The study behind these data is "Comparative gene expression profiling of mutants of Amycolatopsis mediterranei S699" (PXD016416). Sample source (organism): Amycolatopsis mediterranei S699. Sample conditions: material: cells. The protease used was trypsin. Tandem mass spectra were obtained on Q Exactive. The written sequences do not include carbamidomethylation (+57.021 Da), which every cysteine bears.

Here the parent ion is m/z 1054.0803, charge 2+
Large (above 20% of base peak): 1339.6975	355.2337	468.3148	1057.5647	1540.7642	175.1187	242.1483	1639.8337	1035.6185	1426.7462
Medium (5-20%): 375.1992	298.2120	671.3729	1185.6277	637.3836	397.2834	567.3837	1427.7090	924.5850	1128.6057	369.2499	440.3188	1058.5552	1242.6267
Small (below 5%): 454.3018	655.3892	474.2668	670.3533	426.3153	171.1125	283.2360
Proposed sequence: AVALLVNSPGGAPTQSGLVAER (very strong)
Modified residues: none; Theoretical neutral mass: 2106.1433 Da; Precursor error: +1.3 ppm; Explained intensity: 83%; Measured neutral mass: 2106.146 Da; Stretches of unproven order: A1-V2, P13-L18, A20-E21
Marked peaks:
- 171.1125: b2
- 175.1187: y1
- 242.1483: b3
- 298.2120: internal ALL
- 355.2337: b4
- 375.1992: y3
- 397.2834: internal VALL
- 468.3148: b5
- 474.2668: y4
- 567.3837: b6
- 670.3533: y14++
- 1057.5647: y10
- 1128.6057: y11
- 1185.6277: y12
- 1242.6267: y13
- 1339.6975: y14
- 1426.7462: y15
- 1540.7642: y16
- 1639.8337: y17